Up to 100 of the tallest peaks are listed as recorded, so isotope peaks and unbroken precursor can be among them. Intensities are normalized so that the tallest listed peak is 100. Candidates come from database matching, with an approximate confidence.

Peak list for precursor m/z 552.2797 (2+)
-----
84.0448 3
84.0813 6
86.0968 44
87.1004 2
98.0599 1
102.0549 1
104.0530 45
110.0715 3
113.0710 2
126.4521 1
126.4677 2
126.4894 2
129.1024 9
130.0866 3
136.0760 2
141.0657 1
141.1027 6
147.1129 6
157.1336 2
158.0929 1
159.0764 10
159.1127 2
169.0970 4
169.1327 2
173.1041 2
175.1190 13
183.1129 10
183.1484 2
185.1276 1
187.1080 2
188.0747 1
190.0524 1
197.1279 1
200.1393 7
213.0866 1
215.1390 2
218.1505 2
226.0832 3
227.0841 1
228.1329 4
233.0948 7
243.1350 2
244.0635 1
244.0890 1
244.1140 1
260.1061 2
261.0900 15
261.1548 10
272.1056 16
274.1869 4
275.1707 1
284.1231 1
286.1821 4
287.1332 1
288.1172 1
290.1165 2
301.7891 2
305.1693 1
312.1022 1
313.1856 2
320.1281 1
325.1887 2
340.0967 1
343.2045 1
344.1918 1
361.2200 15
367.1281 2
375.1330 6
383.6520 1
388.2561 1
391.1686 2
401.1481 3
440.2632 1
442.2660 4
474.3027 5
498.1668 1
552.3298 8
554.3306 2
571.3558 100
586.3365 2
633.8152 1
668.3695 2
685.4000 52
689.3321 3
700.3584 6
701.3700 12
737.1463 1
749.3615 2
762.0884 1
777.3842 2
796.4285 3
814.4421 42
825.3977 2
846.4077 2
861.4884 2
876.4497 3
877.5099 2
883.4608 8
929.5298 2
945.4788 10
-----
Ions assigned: 175.12 [y1]; 274.19 [y2]; 361.22 [y3]; 474.30 [y4]; 571.36 [y5]; 286.18 [y5 2+]; 685.40 [y6]; 343.20 [y6 2+]; 814.44 [y7]; 945.48 [y8]; 159.08 [b2]; 290.12 [b3]; 158.09 [y1-NH3]; 344.19 [y3-NH3]; 554.33 [y5-NH3]; 668.37 [y6-NH3]; 796.43 [y7-H2O]; 141.07 [b2-H2O]; 272.11 [b3-H2O]; 401.15 [b4-H2O]; 159.11 [SV-CO internal]; 169.10 [SV-H2O internal]; 187.11 [SV internal]; 233.09 [TM internal]; 261.09 [ME internal]; 325.19 [NPI internal]; 375.13 [MEN internal]; 84.04 [immonium E-H2O]; 86.10 [immonium L/I]; 102.05 [immonium E]; 104.05 [immonium M]; 87.10 [immonium L/I M+1]
Suggested sequence: GTMENPISVR
P(correct): 99%
Chemical formula: C45H78N14O16S
Calculated mass: 1102.5441 Da
Explained intensity: 69%
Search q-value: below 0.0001
Protein match: Cytochrome c oxidase subunit 4, mitochondrial (SMACR_02046, A0A8S8ZVD3)
Residues: 99-108
Measured neutral mass: 1102.545 Da
Residues whose order the peaks leave open: G1-T2

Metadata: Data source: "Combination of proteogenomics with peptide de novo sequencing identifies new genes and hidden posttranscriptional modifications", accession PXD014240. The biological material was derived from Sordaria macrospora. The peptides result from digestion with trypsin.